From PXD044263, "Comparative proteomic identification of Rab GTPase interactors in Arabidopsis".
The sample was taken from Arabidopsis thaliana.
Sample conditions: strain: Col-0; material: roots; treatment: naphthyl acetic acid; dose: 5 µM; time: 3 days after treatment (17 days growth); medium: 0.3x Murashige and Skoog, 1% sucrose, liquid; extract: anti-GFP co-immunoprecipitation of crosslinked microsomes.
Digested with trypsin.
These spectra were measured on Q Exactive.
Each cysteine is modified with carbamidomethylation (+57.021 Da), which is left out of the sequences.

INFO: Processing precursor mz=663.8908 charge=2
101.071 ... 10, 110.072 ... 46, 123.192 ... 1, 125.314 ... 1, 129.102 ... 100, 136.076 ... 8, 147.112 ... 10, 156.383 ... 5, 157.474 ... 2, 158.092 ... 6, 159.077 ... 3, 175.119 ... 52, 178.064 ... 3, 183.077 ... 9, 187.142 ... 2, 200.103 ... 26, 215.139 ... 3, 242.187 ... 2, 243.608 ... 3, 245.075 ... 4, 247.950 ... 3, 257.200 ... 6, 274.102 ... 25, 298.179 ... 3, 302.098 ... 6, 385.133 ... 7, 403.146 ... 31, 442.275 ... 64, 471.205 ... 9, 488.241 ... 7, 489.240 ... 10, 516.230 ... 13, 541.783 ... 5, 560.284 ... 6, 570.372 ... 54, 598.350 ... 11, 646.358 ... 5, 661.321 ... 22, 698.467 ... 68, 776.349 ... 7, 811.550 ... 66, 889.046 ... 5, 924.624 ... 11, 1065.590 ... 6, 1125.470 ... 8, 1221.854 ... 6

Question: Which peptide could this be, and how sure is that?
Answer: TGDELLKKPVAR
Probability correct: 99%

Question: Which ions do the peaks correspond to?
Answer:
mz,ion
175.12,y1
442.28,y4
570.37,y5
698.47,y6
811.55,y7
159.08,b2
274.10,b3
403.15,b4
516.23,b5
158.09,y1-NH3
385.13,b4-H2O
242.19,int(LK)
245.08,int(DE)
302.10,int(GDE)

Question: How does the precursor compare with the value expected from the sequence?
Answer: Theoretical m/z 663.8906; mass error +0.3 ppm.

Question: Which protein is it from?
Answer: Patatin-like protein 2 (PLP2, O48723), residues 349 to 360 (not unique: other genes encoding it, 2).

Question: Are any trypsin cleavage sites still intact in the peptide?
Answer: 1, on the C-terminal side of K7.

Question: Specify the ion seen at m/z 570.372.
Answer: The signal at m/z 570.372 corresponds to y5, namely the last 5 residues (KPVAR), charge 1+.